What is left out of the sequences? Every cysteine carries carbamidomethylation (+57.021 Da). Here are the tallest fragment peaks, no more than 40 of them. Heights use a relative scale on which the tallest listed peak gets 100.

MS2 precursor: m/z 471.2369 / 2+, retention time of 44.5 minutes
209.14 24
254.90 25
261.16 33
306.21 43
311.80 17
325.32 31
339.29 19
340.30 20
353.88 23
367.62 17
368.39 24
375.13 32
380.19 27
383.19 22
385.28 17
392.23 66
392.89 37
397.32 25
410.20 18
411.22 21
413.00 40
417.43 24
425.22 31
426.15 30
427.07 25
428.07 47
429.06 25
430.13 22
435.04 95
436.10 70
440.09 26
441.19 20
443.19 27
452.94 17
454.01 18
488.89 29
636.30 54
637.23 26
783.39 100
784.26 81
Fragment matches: y_5 636.30 | y_6 783.39 | y_6^2+ 392.23 | y_7^2+ 428.07 | b_3 306.21 | y_5 M+1 637.23
Match: SAFFDQVK
Match confidence: very likely, 95%
Other candidates: nothing close
Chemical formula: C44H64N10O13 | Calculated monoisotopic mass: 940.4654 Da | Measured neutral mass: 940.459 Da | Stretches of unproven order: F4-K8

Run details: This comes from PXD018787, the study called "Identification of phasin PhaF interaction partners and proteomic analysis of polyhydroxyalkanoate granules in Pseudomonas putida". The specimen is from Pseudomonas putida KT2440. Experimental condition: strain: KT2440; material: PHA granules; medium: M63 nitrogen-limited minimal medium with 15 mM sodium octanoate; time: 24 hours; extract: glycerol gradient granule isolation. Peptides were generated by digestion with trypsin. Instrument: LTQ Orbitrap Velos; fragmentation: CID. Fragment masses are of low resolution, good to about 0.5 m/z.